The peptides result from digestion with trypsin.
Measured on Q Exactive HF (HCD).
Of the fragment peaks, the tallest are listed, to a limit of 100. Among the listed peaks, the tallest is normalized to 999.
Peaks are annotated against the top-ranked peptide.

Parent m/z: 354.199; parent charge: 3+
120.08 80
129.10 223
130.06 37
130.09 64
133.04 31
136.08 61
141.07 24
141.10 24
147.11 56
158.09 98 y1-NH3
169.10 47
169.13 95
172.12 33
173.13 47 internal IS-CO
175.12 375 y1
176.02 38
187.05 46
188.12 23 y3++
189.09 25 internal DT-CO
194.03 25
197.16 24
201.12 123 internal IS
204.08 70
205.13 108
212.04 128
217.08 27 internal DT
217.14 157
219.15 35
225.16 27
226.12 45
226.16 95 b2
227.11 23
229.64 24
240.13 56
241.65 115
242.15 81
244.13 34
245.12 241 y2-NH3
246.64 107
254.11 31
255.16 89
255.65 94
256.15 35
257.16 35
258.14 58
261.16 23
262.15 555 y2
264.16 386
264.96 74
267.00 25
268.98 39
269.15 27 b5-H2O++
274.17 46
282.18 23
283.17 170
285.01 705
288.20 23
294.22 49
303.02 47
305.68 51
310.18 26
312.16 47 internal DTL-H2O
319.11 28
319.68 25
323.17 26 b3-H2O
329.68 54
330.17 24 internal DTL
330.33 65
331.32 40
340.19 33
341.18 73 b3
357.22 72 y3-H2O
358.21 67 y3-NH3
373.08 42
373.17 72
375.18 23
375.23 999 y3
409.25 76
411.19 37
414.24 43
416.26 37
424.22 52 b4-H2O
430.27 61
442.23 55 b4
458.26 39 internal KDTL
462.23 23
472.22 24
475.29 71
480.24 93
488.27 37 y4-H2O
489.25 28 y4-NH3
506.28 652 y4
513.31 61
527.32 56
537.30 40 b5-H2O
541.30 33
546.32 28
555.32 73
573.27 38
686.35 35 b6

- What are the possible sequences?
  PKDTLMISR (0.98)

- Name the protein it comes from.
  Immunoglobulin gamma-1 heavy chain (P0DOX5), residues 249 to 257 (other genes whose proteins hold it: 4).